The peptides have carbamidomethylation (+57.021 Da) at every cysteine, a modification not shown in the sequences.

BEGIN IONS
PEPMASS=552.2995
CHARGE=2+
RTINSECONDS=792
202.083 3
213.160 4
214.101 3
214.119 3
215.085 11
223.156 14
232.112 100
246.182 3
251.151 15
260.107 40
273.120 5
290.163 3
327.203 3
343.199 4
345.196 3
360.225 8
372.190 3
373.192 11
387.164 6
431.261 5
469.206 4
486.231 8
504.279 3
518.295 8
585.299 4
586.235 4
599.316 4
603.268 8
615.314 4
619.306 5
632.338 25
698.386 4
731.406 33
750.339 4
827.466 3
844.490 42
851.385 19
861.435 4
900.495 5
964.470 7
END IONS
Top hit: CVIVNSANVK - confident
PTMs: only the fixed ones | Elemental formula: C46H82N14O15S | Calculated monoisotopic mass: 1102.5805 Da | Precursor error: +3.6 ppm | Bonds covered: 7 of 9 | Source protein: LOW QUALITY PROTEIN: uncharacterized protein LOC113519879 (LOC113519879, A0ABM3MZ11) | Organism: Galleria mellonella | Neutral mass: 1102.584 Da
Ion assignments:
246.182 → y2
360.225 → y3
431.261 → y4
518.295 → y5
632.338 → y6
731.406 → y7
844.490 → y8
260.107 → b2
373.192 → b3
343.199 → y3-NH3
615.314 → y6-NH3
827.466 → y8-NH3
232.112 → a2
345.196 → a3
202.083 → int NS
213.160 → int VI
214.119 → int VN
273.120 → int NSA
327.203 → int IVN
372.190 → int VNSA
387.164 → int NSAN

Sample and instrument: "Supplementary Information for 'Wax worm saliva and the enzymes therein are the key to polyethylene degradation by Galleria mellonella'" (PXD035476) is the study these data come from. The analysed material came from Galleria mellonella. Sample details: material: saliva; time: larva; medium: beeswax. Protease: trypsin. Recorded on Q Exactive HF.